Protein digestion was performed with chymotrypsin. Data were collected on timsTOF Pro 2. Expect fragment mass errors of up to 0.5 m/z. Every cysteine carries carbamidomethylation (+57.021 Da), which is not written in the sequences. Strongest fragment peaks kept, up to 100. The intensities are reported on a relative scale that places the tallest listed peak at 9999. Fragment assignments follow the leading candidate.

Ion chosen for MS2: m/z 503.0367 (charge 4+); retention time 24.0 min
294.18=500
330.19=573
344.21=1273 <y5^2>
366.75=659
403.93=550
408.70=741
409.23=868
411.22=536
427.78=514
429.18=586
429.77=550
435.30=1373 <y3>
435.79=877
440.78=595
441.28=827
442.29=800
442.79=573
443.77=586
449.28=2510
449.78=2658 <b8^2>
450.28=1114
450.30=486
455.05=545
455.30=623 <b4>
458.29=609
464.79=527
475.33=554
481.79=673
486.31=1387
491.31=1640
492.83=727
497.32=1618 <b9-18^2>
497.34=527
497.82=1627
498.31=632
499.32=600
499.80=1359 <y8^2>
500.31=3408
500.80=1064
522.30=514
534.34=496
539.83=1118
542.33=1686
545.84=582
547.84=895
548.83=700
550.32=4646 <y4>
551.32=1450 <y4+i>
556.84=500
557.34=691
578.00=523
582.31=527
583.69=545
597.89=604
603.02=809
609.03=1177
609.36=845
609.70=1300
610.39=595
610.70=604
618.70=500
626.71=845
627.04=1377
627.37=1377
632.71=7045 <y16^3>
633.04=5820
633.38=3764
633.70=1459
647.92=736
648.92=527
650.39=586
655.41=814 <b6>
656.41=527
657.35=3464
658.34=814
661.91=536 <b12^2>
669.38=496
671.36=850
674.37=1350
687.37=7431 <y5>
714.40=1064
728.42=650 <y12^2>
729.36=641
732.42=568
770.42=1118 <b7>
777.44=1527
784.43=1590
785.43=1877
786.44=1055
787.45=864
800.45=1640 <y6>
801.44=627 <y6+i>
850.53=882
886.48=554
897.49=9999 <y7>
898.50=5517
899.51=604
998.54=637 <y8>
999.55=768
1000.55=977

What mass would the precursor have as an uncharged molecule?
Mass (neutral) 2008.118 Da, computed as (m/z − 1.00728) × 4.

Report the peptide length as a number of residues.
17 residues.

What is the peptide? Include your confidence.
IANRVTDKLTPIHDRIF
Posterior probability: 99%

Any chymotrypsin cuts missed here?
missed=1; after L9.

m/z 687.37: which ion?
Ion: y5. m/z: 687.37. Corresponds to the last 5 residues (HDRIF), charge 1+.

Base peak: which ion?
At m/z 897.49: y7, corresponding to the last 7 residues (PIHDRIF), charge 1+.

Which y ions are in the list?
y3, y4, y5, y6, y7, y8, y12 and y16.